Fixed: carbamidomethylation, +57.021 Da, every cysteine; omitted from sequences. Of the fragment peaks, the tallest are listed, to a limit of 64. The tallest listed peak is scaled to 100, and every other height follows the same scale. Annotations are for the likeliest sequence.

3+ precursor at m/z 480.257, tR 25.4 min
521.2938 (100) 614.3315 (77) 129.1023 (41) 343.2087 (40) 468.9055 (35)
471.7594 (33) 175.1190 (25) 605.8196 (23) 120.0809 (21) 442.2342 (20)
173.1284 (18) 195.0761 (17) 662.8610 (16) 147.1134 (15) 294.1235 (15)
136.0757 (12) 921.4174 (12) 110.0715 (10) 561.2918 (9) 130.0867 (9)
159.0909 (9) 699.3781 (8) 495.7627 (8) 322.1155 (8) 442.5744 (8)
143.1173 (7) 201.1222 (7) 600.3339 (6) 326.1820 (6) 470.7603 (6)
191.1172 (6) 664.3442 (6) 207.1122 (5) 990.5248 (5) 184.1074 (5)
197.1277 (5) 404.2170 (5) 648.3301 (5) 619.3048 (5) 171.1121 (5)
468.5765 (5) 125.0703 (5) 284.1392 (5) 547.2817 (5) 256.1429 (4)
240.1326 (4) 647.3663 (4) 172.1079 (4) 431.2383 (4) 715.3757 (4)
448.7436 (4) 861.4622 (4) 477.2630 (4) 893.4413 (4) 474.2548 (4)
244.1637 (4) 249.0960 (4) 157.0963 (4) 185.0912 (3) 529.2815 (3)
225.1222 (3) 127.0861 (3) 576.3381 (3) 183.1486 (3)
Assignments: 143.1173 = internal VA-CO, 159.0909 = W immonium, 171.1121 = internal VA, 172.1079 = y3++, 175.1190 = y1, 184.1074 = a2, 195.0761 = b2-NH3, 197.1277 = internal VP, 256.1429 = internal PW-CO, 284.1392 = internal PW, 326.1820 = y3-NH3, 343.2087 = y3, 471.7594 = y9++, 474.2548 = parent-H2O+++, 521.2938 = y10++, 605.8196 = y11-NH3++, 614.3315 = y11++, 662.8610 = y12++, 715.3757 = y7
Peptide call: NPWVARDSAVPAR, probability 99%
Elemental formula: C63H99N21O18; Theoretical neutral mass: 1437.7477 Da; Bonds covered: 7 of 12; Observed mass: 1437.749 Da; Order not fixed by the main ion series: A5-R6, D7-V10, P11-A12

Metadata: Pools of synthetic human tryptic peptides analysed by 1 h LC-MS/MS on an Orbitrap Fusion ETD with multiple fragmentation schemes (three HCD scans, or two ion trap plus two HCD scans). Experimental condition: run type: standard. Spectra were acquired by HCD fragmentation. The peptides are synthetic standards.